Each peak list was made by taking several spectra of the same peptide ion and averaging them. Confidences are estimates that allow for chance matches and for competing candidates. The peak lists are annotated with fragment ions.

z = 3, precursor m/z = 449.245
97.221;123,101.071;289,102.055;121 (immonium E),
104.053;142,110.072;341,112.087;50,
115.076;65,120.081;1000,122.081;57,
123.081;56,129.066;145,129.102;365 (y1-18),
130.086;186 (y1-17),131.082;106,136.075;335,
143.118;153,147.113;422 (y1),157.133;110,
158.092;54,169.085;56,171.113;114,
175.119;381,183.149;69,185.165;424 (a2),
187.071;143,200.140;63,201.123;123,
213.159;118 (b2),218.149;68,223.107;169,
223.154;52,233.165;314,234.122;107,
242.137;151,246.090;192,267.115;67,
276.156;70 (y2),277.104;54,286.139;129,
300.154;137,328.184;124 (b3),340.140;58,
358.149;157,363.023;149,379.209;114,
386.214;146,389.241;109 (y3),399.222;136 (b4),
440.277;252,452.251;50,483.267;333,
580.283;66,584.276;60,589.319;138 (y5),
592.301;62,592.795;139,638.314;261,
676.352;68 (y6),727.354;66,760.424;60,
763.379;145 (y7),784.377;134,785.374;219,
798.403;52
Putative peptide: LVDALASSAEIEK
Certainty: 99%
Other contenders: none
Modifications: none; Chemical formula: C58H100N14O22; Share of listed intensity explained: 24%; Backbone bonds with an ion: 9 of 12; Source protein: Protease 4 (sppA, P08395); Protein positions: 281-293

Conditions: Organism(s): Escherichia coli. Peptides were fragmented with HCD.